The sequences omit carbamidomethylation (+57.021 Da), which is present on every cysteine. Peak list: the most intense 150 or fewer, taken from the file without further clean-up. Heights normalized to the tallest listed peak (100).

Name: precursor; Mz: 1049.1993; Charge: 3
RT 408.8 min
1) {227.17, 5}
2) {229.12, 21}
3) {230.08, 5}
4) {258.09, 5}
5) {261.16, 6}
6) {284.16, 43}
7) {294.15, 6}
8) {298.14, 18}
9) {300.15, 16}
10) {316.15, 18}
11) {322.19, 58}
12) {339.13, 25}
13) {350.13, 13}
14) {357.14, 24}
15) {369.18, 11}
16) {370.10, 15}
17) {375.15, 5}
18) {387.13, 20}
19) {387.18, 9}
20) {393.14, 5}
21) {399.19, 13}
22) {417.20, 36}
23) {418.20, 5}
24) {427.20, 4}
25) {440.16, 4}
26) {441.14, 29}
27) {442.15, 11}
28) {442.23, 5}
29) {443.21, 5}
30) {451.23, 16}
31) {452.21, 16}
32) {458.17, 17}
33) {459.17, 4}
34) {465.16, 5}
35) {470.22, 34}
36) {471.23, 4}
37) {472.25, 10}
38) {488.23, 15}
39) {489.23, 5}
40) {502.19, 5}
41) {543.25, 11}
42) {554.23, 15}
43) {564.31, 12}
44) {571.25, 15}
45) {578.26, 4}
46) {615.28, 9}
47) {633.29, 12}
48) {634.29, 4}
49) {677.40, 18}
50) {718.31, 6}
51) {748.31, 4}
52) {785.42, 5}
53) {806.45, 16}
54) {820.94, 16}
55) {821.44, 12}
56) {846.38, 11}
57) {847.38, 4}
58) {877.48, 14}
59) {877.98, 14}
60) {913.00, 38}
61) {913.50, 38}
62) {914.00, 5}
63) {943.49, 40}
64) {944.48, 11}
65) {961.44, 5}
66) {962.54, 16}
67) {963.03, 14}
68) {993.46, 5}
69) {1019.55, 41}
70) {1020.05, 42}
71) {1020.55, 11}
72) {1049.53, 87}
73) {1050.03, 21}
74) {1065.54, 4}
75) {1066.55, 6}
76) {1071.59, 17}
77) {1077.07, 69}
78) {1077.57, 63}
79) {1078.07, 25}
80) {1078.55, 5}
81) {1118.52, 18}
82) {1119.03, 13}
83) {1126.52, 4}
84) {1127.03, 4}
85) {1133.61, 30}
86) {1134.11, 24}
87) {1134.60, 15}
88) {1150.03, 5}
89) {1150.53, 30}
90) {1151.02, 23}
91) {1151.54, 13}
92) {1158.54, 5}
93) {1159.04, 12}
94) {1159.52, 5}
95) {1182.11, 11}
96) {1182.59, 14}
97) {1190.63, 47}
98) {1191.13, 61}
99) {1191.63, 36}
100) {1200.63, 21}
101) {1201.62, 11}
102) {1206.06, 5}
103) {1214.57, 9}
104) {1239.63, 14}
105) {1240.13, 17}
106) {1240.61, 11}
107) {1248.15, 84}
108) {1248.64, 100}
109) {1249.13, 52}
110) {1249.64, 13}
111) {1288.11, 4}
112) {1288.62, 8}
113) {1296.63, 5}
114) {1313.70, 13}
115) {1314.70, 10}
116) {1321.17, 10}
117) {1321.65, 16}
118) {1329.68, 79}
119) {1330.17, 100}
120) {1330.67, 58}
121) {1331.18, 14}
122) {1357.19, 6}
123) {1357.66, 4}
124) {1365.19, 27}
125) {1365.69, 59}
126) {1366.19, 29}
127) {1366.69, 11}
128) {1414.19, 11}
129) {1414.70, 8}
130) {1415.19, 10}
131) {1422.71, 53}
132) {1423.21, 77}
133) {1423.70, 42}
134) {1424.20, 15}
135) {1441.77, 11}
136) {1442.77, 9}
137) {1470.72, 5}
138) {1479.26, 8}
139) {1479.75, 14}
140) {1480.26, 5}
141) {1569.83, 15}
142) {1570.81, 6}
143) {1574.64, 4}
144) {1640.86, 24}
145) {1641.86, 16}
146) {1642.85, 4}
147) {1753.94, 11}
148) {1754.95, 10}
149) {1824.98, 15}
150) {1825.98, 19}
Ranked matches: {"TSIDAYDNLDNVALAQQLEKHELLEFR": "99%"}
PTMs: none | Calculated mass: 3144.5728 Da | Explained intensity: 72% | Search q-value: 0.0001 | From protein: Clathrin heavy chain (TRIADDRAFT_51044, B3SAN9) | Residues: 1484-1510 | Precursor neutral mass: 3144.576 Da | Order taken from the database: T1-S2, F26-R27
Assignments: 1330.17 y22(2+) 13C | 1248.64 y21(2+) 13C | 1248.15 y21(2+) | 1329.68 y22(2+) | 1423.21 y24(2+) 13C | 1077.07 y18(2+) | 1077.57 y18(2+) 13C | 1191.13 y20(2+) 13C | 1365.69 y23(2+) 13C | 322.19 y2 | 1330.67 y22(2+) 13C2 | 1422.71 y24(2+) | 1190.63 y20(2+) | 284.16 b3-18 | 1423.70 y24(2+) 13C2 | 1020.05 y17(2+) 13C | 1019.55 y17(2+) | 943.49 y7 | 913.00 y15(2+) | 913.50 y15(2+) 13C | 1191.63 y20(2+) 13C2 | 417.20 b4 | 470.22 b5-18 | 1133.61 y19(2+) | 1366.19 y23(2+) 13C2 | 1365.19 y23(2+) | 1078.07 y18(2+) 13C2 | 1134.11 y19(2+) 13C | 1640.86 y13 | 229.12 internal ID | 1200.63 y9 | 1825.98 y15 13C | 677.40 y5 | 1071.59 y8 | 1240.13 y21-17(2+) 13C | 451.23 y3 | 300.15 internal IDA | 820.94 y13(2+) | 962.54 y16(2+) | 806.45 y6 | 1641.86 y13 13C | 1569.83 y12 | 1424.20 y24(2+) 13C3 | 1824.98 y15 | 488.23 b5 | 1239.63 y21-17(2+) | 1479.75 y25(2+) 13C | 877.98 y14(2+) 13C | 877.48 y14(2+) | 1331.18 y22(2+) 13C3 | 350.13 internal DAY | 399.19 b4-18 | 1313.70 y10 | 821.44 y13(2+) 13C | 633.29 b6-18 | 564.31 y4 | 1441.77 y11 | 1020.55 y17(2+) 13C2 | 1182.11 y20-17(2+) | 1366.69 y23(2+) 13C3 | 1414.19 y24-17(2+) | 1753.94 y14 | 1321.17 y22-17(2+) | 1754.95 y14 13C | 1314.70 y10 13C | 472.25 y7(2+) | 1442.77 y11 13C | 387.18 internal SIDA | 1414.70 y24-17(2+) 13C | 1479.26 y25(2+) | 914.00 y15(2+) 13C2 | 418.20 b4 13C | 785.42 y12(2+) | 1480.26 y25(2+) 13C2 | 227.17 internal LL | 489.23 b5 13C | 1470.72 y25-17(2+) | 230.08 internal DN | 442.23 internal LDNV | 393.14 internal YDN | 465.16 internal DAYD | 634.29 b6-18 13C | 471.23 b5-18 13C | 748.31 b7-18 | 1642.85 y13 13C2
Likely interfering peptide: CPEALFQPAFLGMESAGIHETTYNSVM[Oxidation]K/3 at m/z 1048.82, with 258.09 b2 | 294.15 y2 | 387.13 b3 | 458.17 b4 | 571.25 b5 | 846.38 b7

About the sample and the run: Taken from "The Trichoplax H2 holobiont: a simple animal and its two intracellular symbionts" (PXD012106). Species sampled: Trichoplax sp. H2. The sample was digested using trypsin. MS instrument: Q Exactive | fragmentation: HCD.